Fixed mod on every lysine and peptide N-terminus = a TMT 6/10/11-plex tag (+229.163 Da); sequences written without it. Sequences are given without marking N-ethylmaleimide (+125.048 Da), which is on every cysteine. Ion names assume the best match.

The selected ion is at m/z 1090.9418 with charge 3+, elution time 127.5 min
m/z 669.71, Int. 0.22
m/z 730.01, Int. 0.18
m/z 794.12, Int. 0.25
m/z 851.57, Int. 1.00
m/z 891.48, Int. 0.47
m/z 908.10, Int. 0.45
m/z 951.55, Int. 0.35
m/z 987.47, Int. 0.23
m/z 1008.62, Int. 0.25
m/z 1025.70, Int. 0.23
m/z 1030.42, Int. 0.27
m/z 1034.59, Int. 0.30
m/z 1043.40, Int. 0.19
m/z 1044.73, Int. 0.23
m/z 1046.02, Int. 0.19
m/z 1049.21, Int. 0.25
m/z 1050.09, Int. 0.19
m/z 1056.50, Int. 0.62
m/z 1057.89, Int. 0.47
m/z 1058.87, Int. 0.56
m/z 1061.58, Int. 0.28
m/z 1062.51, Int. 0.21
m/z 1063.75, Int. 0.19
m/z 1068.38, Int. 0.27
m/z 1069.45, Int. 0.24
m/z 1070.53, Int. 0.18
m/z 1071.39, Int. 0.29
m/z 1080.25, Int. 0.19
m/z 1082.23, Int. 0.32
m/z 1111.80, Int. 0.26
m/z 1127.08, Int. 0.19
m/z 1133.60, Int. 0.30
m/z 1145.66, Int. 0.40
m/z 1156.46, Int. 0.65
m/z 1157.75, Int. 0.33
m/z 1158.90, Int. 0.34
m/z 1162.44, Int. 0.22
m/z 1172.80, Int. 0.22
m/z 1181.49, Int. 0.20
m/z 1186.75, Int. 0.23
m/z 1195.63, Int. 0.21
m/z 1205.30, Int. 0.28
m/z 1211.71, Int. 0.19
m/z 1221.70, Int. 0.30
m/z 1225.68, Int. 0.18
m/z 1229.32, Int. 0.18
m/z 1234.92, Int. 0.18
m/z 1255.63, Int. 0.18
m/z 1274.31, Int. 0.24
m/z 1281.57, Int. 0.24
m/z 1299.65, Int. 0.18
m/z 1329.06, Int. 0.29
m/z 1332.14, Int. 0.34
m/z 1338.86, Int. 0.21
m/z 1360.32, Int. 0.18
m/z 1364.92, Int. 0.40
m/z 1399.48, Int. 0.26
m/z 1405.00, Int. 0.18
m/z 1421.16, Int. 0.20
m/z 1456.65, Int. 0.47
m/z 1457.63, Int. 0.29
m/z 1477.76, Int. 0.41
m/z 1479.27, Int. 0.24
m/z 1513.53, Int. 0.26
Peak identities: 1156.46 is y10, 1255.63 is y11, 1456.65 is y13, 1158.90 is y22++, 1056.50 is b6, 730.01 is b10++, 794.12 is b12++, 851.57 is b13++, 908.10 is b14++, 951.55 is b15++, 1008.62 is b16++, 1057.89 is b17++, 1229.32 is b19++, 1329.06 is b21++, 1364.92 is b22++, 1421.16 is b23++, 1477.76 is b24++, 1513.53 is b25++, 1049.21 is b17-H2O++, 1457.63 is y13 M+1
Interpretation: KLAALTPGFTGADISNVCNEAALIAAR
Estimated confidence: secure
Modified residues: only the fixed ones
Elemental formula: C139[13C]8H242N36[15N]2O43S
Mass error: +5.7 ppm
Bonds covered: 15 of 26
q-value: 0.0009
From protein: Mitochondrial inner membrane m-AAA protease component AFG3L1 (Afg3l1, Q920A7)
Location: 500-526
Order not shown by the fragments: K1-L5, P7-T10, G11-A12, C18-N19, E20-A21, A26-R27

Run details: This one is from Mus musculus. The digest was prepared with trypsin. The spectra come from LTQ Orbitrap Velos, and fragmentation was by CID. Fragments were measured at unit resolution, so match them within 0.5 m/z.